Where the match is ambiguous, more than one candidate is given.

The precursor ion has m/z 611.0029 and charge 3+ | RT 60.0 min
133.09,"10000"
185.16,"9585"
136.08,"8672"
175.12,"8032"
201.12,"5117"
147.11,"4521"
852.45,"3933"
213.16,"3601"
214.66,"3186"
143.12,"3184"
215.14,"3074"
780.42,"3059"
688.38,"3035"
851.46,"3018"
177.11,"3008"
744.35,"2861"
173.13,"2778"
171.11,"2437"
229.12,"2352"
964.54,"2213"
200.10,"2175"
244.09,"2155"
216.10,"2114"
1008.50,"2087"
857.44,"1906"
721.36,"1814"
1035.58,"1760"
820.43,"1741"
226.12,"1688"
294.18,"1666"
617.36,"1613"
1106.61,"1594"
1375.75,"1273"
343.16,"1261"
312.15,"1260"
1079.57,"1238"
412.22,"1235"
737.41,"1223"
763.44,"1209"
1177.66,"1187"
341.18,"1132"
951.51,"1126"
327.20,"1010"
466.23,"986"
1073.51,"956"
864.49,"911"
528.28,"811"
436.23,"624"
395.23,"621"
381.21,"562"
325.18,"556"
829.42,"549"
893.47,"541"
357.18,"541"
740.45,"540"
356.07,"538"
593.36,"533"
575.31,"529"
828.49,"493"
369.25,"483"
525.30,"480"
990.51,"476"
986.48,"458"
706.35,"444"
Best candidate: IVNEPTAAALAYGLDKGK [99%]
Bonds covered: 11 of 17; Order taken from the database: I1-V2, P5-T6, G13-G17
Assignments: 147.11 = y1 | 617.36 = y6 | 780.42 = y7 | 851.46 = y8 | 964.54 = y9 | 1035.58 = y10 | 1106.61 = y11 | 1177.66 = y12 | 1375.75 = y14 | 688.38 = y14++ | 213.16 = b2 | 327.20 = b3 | 185.16 = a2 | 341.18 = internal PTAA | 343.16 = internal VNE | 412.22 = internal PTAAA | 525.30 = internal PTAAAL | 136.08 = immonium Y

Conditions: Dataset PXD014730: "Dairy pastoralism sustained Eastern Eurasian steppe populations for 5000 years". Ancient dental calculus from individuals at archaeological sites in the Eastern Eurasian steppe was analysed by shotgun proteomics to detect dietary milk proteins. The aim was to date the onset of ruminant and horse dairying across about 5000 years. The sample: organism: Homo sapiens (ancient); material: dental calculus; extract: demineralized, SP3 protein extraction. The digesting enzyme was trypsin. The mass spectrometer used for acquisition was Q Exactive.